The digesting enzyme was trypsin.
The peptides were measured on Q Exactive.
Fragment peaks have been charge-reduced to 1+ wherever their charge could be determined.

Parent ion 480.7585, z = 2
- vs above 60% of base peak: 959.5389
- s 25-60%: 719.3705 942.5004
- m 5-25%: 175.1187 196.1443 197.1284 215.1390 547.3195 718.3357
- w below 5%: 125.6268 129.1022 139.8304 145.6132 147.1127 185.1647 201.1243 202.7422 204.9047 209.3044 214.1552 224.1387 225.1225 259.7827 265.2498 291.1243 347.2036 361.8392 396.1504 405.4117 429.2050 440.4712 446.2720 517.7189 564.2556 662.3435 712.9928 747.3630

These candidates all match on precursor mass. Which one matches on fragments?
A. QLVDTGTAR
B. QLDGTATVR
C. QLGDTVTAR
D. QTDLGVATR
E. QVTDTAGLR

Candidate C.

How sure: very strong
Assigned peaks:
y1 175.1187
a2 214.1552
b2-H2O 224.1387
b2-NH3 225.1225
y3 347.2036
y4 446.2720
y5 547.3195
y6 662.3435
y7 719.3705